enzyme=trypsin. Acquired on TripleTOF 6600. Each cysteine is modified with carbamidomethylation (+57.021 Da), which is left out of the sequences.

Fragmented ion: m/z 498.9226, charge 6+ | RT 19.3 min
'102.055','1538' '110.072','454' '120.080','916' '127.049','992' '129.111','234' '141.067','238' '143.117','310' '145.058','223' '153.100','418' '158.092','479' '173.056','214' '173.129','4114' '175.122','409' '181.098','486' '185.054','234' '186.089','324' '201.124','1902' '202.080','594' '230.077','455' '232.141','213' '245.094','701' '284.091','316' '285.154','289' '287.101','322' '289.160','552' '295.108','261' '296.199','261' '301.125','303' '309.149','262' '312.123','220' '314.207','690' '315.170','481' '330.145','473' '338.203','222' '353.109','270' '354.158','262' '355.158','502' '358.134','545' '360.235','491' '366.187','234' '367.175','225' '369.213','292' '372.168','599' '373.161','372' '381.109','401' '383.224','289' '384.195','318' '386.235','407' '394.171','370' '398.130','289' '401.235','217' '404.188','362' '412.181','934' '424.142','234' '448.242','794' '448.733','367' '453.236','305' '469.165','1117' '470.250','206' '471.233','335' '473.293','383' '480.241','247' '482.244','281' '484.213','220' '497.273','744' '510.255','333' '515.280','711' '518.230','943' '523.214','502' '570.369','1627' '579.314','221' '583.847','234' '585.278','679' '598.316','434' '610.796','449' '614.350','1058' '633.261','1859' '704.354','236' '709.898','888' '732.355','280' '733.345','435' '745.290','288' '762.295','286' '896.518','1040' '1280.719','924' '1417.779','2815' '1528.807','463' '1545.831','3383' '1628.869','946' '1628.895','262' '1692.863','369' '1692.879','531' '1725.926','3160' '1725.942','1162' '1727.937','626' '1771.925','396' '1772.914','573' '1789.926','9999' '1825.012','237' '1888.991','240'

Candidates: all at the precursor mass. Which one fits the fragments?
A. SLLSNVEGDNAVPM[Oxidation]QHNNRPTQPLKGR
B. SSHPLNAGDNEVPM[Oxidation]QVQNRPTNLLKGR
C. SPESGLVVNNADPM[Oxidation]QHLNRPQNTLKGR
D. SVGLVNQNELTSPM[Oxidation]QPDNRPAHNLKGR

The peptide is SLLSNVEGDNAVPM[Oxidation]QHNNRPTQPLKGR (A). The matched b and y ions number 17 for A, 3 for B, 3 for C and 3 for D.

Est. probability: 99%
Peak annotations:
y1 175.122
y2 232.141
y3 360.235
y5 570.369
y8 896.518
y10 2+ 583.847
y11 1280.719
y12 1417.779
y13 1545.831
y14 1692.879
y15 1789.926
y16 1888.991
b2 201.124
b3 314.207
b4 401.235
b5 515.280
b6 614.350
y1-NH3 158.092
y13-NH3 1528.807
y14-CH4SO 1628.869
y15-CH4SO 1725.926
y15-H2O 1771.925
y15-NH3 1772.914
b3-H2O 296.199
b4-H2O 383.224
b5-H2O 497.273
a2 173.129
int(GD) 173.056
int(NA) 186.089
int(SN) 202.080
int(DN) 230.077
int(PM[Oxidation]) 245.094
int(NAV) 285.154
int(GDN) 287.101
int(GDNA) 358.134
int(NNRP) 482.244
imm(E) 102.055
imm(H) 110.072